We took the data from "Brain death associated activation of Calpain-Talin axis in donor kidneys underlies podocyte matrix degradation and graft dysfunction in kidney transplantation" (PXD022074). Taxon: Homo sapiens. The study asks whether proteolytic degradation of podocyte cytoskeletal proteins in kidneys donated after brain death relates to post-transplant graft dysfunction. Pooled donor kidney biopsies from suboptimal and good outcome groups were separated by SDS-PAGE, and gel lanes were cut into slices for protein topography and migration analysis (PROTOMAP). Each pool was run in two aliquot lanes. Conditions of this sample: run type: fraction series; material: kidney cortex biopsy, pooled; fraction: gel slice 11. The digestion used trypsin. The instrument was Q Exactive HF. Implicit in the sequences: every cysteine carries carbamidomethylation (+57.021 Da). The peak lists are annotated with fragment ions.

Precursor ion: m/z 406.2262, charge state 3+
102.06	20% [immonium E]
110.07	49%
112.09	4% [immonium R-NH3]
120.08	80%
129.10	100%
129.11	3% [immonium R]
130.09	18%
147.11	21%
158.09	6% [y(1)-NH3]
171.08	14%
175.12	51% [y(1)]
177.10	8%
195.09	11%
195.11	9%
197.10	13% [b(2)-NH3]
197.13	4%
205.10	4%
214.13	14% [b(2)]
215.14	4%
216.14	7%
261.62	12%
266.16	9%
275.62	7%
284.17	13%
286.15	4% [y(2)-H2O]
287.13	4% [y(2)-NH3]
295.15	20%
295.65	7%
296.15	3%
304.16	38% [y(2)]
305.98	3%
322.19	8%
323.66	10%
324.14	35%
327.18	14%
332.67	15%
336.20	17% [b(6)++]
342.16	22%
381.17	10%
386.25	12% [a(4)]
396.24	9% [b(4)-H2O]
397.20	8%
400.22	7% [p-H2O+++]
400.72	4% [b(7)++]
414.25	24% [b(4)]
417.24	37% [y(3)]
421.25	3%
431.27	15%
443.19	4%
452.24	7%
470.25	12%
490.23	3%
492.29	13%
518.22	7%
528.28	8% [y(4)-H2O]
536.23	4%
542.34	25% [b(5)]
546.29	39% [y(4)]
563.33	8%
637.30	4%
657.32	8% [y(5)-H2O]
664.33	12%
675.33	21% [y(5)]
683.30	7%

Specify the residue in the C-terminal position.
R, arginine.

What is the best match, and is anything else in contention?
GRLSKEEIER
Assignment confidence: 99%

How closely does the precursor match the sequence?
m/z (calc) = 406.2263; error = -0.3 ppm.

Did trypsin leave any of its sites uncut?
n = 2; after R2 and K5.

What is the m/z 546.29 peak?
Ion y(4) is the peak at m/z 546.29: the last 4 residues (EIER), charge 1+.